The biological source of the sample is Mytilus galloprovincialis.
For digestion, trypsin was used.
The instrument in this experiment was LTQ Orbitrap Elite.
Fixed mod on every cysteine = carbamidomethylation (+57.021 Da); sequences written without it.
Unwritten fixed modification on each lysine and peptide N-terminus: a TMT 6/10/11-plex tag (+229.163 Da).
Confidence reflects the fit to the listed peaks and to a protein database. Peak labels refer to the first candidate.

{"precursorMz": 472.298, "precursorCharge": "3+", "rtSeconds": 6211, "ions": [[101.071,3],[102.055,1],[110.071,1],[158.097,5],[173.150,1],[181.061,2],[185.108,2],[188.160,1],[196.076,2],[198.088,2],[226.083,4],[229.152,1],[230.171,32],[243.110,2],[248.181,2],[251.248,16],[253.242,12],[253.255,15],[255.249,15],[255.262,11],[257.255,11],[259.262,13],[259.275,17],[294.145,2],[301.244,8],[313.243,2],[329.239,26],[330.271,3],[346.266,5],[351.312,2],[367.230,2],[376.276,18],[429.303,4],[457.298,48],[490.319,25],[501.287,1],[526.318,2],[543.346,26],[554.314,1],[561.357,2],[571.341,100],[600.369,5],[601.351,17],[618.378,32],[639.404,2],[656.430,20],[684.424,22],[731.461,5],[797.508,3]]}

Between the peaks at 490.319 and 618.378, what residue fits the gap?
The step is 128.059; glutamine (Q) has residue mass 128.059 and matches it.

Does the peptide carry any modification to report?
The answer is no.

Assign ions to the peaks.
y1 +K: 376.276
y2 +N: 490.319
y3 +Q: 618.378
y4 +I: 731.461
b1 +V: 329.239
b2 +Q: 457.298
b3 +N: 571.341
b4 +L: 684.424
b5 +I: 797.508
y3-H2O: 600.369
y3-NH3: 601.351
b3-NH3: 554.314
a1: 301.244
a2: 429.303
a3: 543.346
a4: 656.430
int QN: 243.110
immonium Q: 101.071
intact tag: 230.171

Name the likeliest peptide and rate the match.
VQNLIQNK (confidence 99%)

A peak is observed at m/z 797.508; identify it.
The ion b5 gives the peak at m/z 797.508; it corresponds to the first 5 residues (VQNLI), charge 1+.